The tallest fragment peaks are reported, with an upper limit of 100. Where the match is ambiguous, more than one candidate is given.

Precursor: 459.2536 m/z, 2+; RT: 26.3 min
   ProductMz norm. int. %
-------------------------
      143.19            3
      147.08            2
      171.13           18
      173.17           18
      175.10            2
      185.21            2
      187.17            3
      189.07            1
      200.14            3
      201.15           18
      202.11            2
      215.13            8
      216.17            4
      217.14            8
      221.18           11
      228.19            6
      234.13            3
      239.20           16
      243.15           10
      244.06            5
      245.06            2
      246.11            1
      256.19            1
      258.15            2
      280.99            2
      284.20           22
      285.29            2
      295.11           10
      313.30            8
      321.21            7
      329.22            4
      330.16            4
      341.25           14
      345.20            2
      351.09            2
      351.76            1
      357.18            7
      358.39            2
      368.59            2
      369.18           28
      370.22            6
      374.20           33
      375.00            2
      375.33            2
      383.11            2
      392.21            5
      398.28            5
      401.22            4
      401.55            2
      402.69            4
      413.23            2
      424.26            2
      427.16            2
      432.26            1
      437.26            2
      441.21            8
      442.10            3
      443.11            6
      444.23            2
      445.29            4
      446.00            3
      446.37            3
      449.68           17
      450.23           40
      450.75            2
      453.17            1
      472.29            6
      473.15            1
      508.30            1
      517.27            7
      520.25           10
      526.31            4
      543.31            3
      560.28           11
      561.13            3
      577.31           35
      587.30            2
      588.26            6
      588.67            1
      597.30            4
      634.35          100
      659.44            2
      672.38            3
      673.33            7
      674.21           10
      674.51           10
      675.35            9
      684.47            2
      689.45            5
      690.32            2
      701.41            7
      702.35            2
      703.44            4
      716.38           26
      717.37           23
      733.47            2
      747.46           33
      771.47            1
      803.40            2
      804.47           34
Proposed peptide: IGLGGGAASSK (almost certain)
Molecular formula: C38H68N12O14; Calculated monoisotopic mass: 916.4978 Da; Precursor mass error: -5.6 ppm; Matched intensity: 51%; Bonds covered: 9 of 10
Marked peaks: 143.19 a2 | 147.08 y1 | 171.13 b2 | 217.14 y2-NH3 | 234.13 y2 | 284.20 b3 | 313.30 a4 | 321.21 y3 | 341.25 b4 | 374.20 y9 2+ or y4-H2O | 392.21 y4 | 398.28 b5 | 437.26 b6-H2O | 445.29 y5-H2O | 450.23 p-H2O 2+ | 520.25 y6 | 526.31 b7 | 560.28 y7-NH3 | 561.13 y7-NH3 isotope | 577.31 y7 | 597.30 b8 | 634.35 y8 | 747.46 y9 | 804.47 y10

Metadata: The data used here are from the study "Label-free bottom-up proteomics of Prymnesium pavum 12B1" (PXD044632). Material from Prymnesium parvum was analysed. Recorded for this sample: strain: 12B1; material: lyophilized cell pellet; extract: tryptic peptides (urea/SDS lysate). Proteolysis was carried out with trypsin. Note that the data were acquired on Orbitrap Fusion with CID fragmentation. Fragment masses are of low resolution, good to about 0.5 m/z.